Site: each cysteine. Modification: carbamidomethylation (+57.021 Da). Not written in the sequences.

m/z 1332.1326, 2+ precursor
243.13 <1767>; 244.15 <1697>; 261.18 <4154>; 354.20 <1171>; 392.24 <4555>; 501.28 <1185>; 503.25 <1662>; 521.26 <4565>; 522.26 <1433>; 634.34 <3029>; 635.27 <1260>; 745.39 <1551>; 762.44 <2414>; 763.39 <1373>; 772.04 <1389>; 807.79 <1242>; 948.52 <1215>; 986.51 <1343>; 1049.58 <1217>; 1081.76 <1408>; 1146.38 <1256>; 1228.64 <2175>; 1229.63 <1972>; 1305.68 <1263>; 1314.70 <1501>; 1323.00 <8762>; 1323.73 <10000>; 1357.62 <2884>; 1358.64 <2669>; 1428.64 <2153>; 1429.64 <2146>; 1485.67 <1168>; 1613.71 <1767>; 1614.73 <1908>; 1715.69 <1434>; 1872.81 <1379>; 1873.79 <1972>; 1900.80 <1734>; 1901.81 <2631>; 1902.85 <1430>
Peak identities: p-H2O²⁺ = 1323.00; y4 = 521.26; y3 = 392.24; y2 = 261.18; y5 = 634.34; b11 = 1357.62; b11 isotope = 1358.64; y6 = 762.44; b10 = 1228.64; b12 = 1428.64; b12 isotope = 1429.64; b10 isotope = 1229.63; b15 isotope = 1614.73; b2 = 243.13; b15 = 1613.71; b18 = 1900.80; y4-H2O = 503.25; y6-NH3 = 745.39; y4 isotope = 522.26; y20²⁺ = 1081.76; b14²⁺ = 772.04; y6 isotope = 763.39; b8 = 986.51; y13 = 1305.68; y5 isotope = 635.27; y21²⁺ = 1146.38; y9 = 1049.58; y8 = 948.52; b4 = 501.28; b3-H2O = 354.20; b13 = 1485.67
Suggested sequence: ELEEISERLEEAGGATSVQIEMNK isolated at M+1
Confidence: 75%
Neutral mass: 2662.251 Da (M+1 peak)

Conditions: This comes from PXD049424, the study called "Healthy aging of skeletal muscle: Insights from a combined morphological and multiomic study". Sampled organism(s): Homo sapiens. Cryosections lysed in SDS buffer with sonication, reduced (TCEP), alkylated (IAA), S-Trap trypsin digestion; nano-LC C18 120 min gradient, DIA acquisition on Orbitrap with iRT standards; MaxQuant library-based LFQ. The sample: material: skeletal muscle biopsy; clinical group: healthy (no neuromuscular disorder); extract: whole tissue protein lysate, tryptic digest. Protein cleavage by trypsin. The instrument was Orbitrap Fusion Lumos, and the fragmentation method was HCD. MS2 resolution: low (0.5 m/z tolerance).